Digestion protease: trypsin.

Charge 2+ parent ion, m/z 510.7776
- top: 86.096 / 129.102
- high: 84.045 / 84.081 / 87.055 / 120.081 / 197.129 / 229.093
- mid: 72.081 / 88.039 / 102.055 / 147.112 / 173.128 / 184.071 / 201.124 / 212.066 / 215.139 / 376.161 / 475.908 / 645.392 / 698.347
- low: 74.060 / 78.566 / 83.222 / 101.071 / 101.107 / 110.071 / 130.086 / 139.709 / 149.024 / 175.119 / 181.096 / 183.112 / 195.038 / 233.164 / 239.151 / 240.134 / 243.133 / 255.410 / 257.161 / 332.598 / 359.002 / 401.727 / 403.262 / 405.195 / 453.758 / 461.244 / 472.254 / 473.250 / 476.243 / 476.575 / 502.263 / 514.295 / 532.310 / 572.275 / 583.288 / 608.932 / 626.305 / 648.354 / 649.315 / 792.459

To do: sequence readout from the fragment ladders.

The precursor at m/z 510.7776 with charge 2+ has a neutral mass of 1019.541 Da.

y ions read from the C-terminal end; the starting point is water plus a proton (19.018):
y1 147.112: +128.094 = K
y3 403.262: +256.150 = maybe K + Q; order not shown
y4 532.310: +129.048 = E
y5 645.392: +113.082 = L/I
y6 792.459: +147.067 = F
Spacing between the final y ion and MH+: 228.09 = maybe M + P, or N + N; order not shown

From a start of one proton (1.007), the b ions read from the N-terminal end:
b2 229.093: +228.086 = maybe M + P, or N + N; order not shown
b3 376.161: +147.068 = F

Partial sequence: [228.086]FLE[256.150]K. Any L could be I.

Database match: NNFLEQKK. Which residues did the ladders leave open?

- NN: calculated 228.086, observed 228.086
- QK: calculated 256.154, observed 256.150
Total: 1019.540 Da calculated, 1019.541 Da from the precursor.

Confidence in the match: near certain
Fragment matches: 129.102 (y1-H2O) | 86.096 (imm. L/I) | 84.081 (imm. K-NH3) | 120.081 (imm. F) | 229.093 (b2) | 84.045 (imm. E-H2O) | 87.055 (a1) | 212.066 (b2-NH3) | 645.392 (y5) | 376.161 (b3) | 147.112 (y1) | 102.055 (imm. E) | 130.086 (y1-NH3) | 532.310 (y4) | 792.459 (y6) | 502.263 (p-NH3²⁺) | 514.295 (y4-H2O) | 101.071 (imm. Q) | 453.758 (y7²⁺) | 403.262 (y3) | 101.107 (imm. K)